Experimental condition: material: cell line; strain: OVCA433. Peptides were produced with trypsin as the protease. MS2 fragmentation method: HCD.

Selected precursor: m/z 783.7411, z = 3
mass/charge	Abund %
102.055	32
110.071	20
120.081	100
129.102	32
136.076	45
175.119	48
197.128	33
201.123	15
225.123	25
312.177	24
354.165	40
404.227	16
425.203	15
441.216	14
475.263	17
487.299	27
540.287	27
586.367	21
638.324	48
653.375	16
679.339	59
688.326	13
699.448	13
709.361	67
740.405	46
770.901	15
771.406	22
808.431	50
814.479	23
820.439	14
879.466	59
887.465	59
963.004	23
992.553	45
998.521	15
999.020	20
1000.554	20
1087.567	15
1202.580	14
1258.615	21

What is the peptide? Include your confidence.
1) [-17.0265]-QLEAGEVVHQQFLFSLVEHR [0.99]

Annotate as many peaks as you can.
102.055: Imm-E
110.071: Imm-H
120.081: Imm-F
175.119: y1
197.128: a2
201.123: int(SL)
225.123: b2
312.177: y2
354.165: b3
425.203: b4
441.216: y3
540.287: y4
653.375: y5
740.405: y6
770.901: y12^2
771.406: y12^2+i
820.439: y13^2
887.465: y7
963.004: y16^2
998.521: y17^2
999.020: y17^2+i
1000.554: y8
1202.580: b11

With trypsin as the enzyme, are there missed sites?
It has none.